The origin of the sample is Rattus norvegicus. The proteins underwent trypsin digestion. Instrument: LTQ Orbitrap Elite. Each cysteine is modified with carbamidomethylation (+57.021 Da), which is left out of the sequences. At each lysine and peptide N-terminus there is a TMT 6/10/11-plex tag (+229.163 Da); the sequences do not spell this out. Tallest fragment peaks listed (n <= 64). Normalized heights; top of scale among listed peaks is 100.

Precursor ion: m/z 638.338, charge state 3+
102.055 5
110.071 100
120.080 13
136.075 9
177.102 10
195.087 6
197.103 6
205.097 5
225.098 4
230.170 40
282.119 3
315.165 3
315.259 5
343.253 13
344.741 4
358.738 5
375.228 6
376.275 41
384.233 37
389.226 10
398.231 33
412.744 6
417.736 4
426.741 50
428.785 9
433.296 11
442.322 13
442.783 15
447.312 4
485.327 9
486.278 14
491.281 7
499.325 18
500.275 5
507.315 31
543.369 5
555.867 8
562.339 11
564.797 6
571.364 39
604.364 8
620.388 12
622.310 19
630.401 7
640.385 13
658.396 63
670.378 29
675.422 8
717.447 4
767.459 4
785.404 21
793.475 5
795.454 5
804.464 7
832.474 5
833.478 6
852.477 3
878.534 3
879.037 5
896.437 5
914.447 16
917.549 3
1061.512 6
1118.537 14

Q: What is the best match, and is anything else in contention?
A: {"LVESHGFEDYMK": 0.99}

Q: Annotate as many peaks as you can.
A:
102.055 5 imm(E)
110.071 100 imm(H)
120.080 13 imm(F)
136.075 9 imm(Y)
177.102 10 int. GF-CO
195.087 6 int. HG
197.103 6 int. SH-CO
205.097 5 int. GF
225.098 4 int. SH
230.170 40 intact tag
282.119 3 int. SHG
315.165 3 none
315.259 5 a1
343.253 13 b1
344.741 4 none
358.738 5 none
375.228 6 none
376.275 41 y1
384.233 37 none
389.226 10 b5-H2O++
398.231 33 b5++
412.744 6 none
417.736 4 b6-H2O++
426.741 50 b6++
428.785 9 none
433.296 11 none
442.322 13 b2
442.783 15 none
447.312 4 none
485.327 9 none
486.278 14 none
491.281 7 none
499.325 18 none
500.275 5 b7++
507.315 31 y2
543.369 5 a3
555.867 8 none
562.339 11 none
564.797 6 b8++
571.364 39 b3
604.364 8 none
620.388 12 none
622.310 19 b9++
630.401 7 a4
640.385 13 b4-H2O
658.396 63 b4
670.378 29 y3
675.422 8 none
717.447 4 none
767.459 4 a5
785.404 21 y4
793.475 5 none
795.454 5 b5
804.464 7 none
832.474 5 none
833.478 6 none
852.477 3 b6
878.534 3 none
879.037 5 none
896.437 5 y5-H2O
914.447 16 y5
917.549 3 none
1061.512 6 y6
1118.537 14 y7

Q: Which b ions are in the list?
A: b1, b2, b3, b4, b5, b6, b7, b8 and b9.

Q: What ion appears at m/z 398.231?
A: The m/z 398.231 peak is b5++, meaning the first 5 residues (LVESH), charge 2+.